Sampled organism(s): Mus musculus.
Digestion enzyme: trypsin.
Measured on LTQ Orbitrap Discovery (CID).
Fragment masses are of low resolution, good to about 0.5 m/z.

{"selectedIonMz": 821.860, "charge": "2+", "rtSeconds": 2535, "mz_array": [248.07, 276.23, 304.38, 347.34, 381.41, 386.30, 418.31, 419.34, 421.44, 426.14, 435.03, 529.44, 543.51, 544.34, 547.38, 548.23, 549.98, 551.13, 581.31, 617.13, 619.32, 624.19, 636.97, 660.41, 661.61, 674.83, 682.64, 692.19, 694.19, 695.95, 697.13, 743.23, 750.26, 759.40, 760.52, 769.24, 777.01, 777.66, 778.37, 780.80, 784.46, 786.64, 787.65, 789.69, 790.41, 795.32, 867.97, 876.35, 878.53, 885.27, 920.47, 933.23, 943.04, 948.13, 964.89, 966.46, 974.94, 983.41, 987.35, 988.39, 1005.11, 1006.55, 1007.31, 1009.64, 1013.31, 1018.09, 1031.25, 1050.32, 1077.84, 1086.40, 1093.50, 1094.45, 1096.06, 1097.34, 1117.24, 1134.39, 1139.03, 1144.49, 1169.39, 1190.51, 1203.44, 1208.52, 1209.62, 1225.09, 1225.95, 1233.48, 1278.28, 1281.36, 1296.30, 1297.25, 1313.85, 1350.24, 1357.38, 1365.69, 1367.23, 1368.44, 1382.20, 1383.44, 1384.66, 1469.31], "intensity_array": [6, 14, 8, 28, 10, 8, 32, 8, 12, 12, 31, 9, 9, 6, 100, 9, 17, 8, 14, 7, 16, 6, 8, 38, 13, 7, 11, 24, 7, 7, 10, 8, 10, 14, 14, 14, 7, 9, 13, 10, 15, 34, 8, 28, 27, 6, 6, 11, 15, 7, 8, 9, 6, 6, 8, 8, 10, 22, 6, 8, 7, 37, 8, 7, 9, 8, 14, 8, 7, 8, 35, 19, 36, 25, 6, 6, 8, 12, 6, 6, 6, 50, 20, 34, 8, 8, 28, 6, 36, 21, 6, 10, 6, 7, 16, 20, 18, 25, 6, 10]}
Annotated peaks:
y2	276.23
y3	347.34
y4	418.31
y6	660.41
y8	1006.55
y9	1093.50
y10	1208.52
b3	435.03
b4	549.98
b7	983.41
b10	1296.30
y8-H2O	988.39
y10-H2O	1190.51
y11-NH3	1365.69
b5-H2O	619.32
a6	795.32
y5 or y9²⁺	547.38
y4 isotope	419.34
b4 isotope	551.13
y6 isotope	661.61
y9 isotope	1094.45
y10 isotope	1209.62
b10 isotope	1297.25
Rank 1: M(+15.99)LC(+71.04)DSWC(+57.02)IEAATR (highly likely)
Mods: oxidation on M1, propionamide on C3 and carbamidomethylation on C7
Molecular formula: C67H107N19O23S3
Share of listed intensity explained: 39%
Cleavages seen: 7 of 12
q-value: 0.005
Protein's organism: Mus musculus